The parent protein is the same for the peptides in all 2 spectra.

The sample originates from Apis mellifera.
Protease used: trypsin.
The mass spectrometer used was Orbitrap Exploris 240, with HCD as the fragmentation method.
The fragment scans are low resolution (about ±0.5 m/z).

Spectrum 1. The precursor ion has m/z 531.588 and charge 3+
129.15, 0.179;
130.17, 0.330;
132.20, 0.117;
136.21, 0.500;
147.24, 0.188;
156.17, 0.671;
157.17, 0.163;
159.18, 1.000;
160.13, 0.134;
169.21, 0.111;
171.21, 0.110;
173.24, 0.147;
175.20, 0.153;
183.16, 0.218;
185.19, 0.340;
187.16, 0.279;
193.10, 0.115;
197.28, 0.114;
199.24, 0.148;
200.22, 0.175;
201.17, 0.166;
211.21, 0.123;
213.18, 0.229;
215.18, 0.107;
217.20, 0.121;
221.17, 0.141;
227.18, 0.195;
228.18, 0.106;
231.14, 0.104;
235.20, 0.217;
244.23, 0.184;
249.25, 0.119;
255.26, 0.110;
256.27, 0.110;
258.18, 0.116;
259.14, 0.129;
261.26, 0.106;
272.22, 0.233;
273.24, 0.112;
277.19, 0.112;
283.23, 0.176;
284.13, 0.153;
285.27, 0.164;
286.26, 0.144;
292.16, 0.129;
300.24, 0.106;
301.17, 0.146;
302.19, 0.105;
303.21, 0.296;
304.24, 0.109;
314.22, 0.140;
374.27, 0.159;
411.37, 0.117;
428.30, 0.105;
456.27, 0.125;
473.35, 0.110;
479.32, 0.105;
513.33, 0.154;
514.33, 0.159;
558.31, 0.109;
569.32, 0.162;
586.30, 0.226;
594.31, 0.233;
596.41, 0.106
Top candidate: KDDNLWNLGYAFH - 99%
Fragment assignments: [(156.17, "y1"), (303.21, "y2"), (374.27, "y3"), (594.31, "y5"), (411.37, "y7(2+)"), (244.23, "b2"), (473.35, "b4"), (586.30, "b5"), (227.18, "b2-17"), (456.27, "b4-17"), (569.32, "b5-17"), (136.21, "imm Y"), (159.18, "imm W")]

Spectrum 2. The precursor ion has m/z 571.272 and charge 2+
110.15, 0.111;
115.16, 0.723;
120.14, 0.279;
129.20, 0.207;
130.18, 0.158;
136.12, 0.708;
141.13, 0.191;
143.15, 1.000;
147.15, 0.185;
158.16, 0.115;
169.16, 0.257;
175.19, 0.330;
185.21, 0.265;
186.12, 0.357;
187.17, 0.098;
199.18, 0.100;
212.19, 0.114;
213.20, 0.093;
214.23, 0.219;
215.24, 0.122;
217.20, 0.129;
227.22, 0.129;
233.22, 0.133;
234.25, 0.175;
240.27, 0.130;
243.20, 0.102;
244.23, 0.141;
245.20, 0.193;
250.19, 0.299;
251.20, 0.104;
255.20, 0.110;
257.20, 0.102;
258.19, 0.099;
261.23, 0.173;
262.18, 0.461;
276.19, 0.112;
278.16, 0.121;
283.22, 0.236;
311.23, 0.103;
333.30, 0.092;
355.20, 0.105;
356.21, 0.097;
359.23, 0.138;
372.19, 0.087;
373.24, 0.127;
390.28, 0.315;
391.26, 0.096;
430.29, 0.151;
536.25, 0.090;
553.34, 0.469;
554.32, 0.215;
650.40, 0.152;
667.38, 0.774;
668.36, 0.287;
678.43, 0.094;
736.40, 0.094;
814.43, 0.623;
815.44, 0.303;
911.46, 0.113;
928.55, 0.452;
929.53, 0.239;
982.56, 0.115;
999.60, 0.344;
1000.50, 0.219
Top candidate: AAANFNYQSR - 99%
Fragment assignments: [(175.19, "y1"), (262.18, "y2"), (390.28, "y3"), (553.34, "y4"), (667.38, "y5"), (814.43, "y6"), (928.55, "y7"), (999.60, "y8"), (143.15, "b2"), (214.23, "b3"), (158.16, "y1-17"), (244.23, "y2-18"), (245.20, "y2-17"), (373.24, "y3-17"), (650.40, "y5-17"), (911.46, "y7-17"), (311.23, "b4-17"), (115.16, "a2"), (186.12, "a3"), (120.14, "imm F"), (136.12, "imm Y"), (391.26, "y3+i"), (554.32, "y4+i"), (668.36, "y5+i"), (815.44, "y6+i"), (929.53, "y7+i"), (1000.50, "y8+i")]

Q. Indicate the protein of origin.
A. Dolichyl-diphosphooligosaccharide--protein glycosyltransferase subunit 2 (LOC412045, A0A7M7LQ41).

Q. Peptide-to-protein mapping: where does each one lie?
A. KDDNLWNLGYAFH (185-197), AAANFNYQSR (502-511).

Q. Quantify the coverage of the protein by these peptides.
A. Out of 672 residues, 23; that is 3%.